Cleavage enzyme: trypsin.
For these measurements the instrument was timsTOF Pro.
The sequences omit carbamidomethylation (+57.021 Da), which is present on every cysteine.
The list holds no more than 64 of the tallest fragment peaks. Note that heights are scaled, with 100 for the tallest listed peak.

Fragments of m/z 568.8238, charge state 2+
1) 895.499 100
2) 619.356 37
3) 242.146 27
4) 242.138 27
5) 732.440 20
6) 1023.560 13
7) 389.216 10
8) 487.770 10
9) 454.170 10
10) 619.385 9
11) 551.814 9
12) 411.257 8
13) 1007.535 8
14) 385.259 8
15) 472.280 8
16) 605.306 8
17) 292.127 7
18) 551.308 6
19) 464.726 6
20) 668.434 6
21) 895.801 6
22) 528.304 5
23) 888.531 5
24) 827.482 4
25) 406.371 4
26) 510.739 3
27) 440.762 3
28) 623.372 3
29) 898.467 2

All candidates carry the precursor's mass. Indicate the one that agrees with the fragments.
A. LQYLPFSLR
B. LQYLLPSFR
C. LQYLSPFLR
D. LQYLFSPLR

Option: D; peptide: LQYLFSPLR.

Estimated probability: 99%
Interpreted peaks:
b2+ 242.146
internal QY 292.127
y3+ 385.259
y4+ 472.280
y5+ 619.356
y6+ 732.440
y7+ 895.499
y8+ 1023.560